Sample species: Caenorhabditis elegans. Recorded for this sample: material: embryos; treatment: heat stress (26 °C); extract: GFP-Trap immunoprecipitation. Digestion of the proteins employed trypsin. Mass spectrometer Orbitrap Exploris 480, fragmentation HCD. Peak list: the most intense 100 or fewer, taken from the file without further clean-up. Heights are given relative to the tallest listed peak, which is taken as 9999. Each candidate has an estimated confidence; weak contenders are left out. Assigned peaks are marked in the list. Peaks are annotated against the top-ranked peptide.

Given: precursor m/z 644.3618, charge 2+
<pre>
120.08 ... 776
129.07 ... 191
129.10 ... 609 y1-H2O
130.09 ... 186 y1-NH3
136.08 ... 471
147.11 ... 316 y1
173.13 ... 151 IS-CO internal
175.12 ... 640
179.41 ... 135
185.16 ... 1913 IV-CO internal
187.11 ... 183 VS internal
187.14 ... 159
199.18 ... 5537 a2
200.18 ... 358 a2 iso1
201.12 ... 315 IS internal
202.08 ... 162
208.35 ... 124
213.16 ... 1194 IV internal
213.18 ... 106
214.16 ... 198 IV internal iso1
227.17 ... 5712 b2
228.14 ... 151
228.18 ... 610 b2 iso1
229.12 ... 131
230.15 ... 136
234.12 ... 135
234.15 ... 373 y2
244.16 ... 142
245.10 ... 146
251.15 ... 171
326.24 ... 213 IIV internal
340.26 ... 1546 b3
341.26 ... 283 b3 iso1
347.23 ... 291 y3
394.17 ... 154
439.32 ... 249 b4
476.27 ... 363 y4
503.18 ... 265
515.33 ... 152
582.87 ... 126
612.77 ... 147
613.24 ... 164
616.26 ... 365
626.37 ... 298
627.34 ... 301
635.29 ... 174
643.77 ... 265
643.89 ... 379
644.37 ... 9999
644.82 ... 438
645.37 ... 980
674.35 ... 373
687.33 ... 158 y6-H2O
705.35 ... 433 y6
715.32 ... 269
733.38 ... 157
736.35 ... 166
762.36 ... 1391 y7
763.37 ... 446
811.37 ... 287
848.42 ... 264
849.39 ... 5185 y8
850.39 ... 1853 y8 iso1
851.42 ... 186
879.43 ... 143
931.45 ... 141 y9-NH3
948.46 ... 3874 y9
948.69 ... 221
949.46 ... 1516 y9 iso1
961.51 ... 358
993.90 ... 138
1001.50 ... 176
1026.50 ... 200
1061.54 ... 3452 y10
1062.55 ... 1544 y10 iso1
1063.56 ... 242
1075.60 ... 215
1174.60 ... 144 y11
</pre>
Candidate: LIIVSGNDEISK, probability 99%
Monoisotopic mass: 1286.7082 Da
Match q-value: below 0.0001
Protein's organism: Caenorhabditis elegans
Observed mass: 1286.709 Da
Stretches of unproven order: N7-D8